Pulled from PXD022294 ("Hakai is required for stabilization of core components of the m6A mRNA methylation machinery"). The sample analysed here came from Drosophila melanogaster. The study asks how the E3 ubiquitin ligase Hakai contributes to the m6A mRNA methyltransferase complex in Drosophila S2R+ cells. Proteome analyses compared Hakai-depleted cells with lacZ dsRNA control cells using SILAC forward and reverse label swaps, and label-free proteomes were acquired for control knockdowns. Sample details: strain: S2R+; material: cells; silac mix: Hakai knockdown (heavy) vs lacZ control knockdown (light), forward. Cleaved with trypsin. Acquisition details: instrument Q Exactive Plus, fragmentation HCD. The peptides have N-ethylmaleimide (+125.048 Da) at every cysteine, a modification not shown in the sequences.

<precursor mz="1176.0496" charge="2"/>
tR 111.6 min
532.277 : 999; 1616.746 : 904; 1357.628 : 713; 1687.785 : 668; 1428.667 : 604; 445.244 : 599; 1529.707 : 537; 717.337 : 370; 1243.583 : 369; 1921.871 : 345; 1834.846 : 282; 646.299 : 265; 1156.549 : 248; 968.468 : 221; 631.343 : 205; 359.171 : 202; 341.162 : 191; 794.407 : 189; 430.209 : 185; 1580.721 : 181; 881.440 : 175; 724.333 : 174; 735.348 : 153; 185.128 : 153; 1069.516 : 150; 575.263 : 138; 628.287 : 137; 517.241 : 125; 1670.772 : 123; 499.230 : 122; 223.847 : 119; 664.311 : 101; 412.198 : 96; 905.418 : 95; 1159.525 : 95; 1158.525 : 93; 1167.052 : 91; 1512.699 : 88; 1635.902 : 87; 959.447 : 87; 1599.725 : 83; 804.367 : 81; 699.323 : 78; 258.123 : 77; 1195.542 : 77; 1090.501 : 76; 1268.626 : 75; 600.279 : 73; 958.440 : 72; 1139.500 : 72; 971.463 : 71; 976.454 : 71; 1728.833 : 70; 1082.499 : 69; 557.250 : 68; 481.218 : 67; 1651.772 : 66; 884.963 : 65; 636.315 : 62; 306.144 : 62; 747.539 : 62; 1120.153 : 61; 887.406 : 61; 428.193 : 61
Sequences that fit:
* ATWASFASTANSSTSSYVSPYR[Label:13C(6)15N(4)] (confidence 99%)
PTMs: a heavy SILAC label on R22
Elemental formula: C97[13C]6H149N23[15N]4O36
Calculated mass: 2350.0741 Da
Precursor mass error: +4.5 ppm
Matched intensity: 82%
Bonds covered: 18 of 21
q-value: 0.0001
Measured neutral mass: 2350.085 Da
Order not fixed by the main ion series: A1-W3, P20-Y21
Ion assignments: 532.277: y4, 1616.746: y15, 1357.628: y12, 1687.785: y16, 1428.667: y13, 445.244: y3, 1529.707: y14, 717.337: b7-H2O, 1243.583: y11, 1921.871: y18, 1834.846: y17, 646.299: b6-H2O, 1156.549: y10, 968.468: y8, 631.343: y5, 359.171: b3, 341.162: b3-H2O, 794.407: y6, 430.209: b4, 881.440: y7, 735.348: b7, 185.128: y1, 1069.516: y9, 517.241: b5, 1670.772: y16-NH3, 499.230: b5-H2O, 664.311: b6, 412.198: b4-H2O, 905.418: b9-H2O, 1167.052: precursor-H2O^2+, 1512.699: y14-NH3, 1599.725: y15-NH3, 804.367: b8-H2O, 258.123: int WA, 1195.542: b12, 1090.501: b11-H2O, 976.454: b10-H2O, 636.315: a6, 306.144: int ASF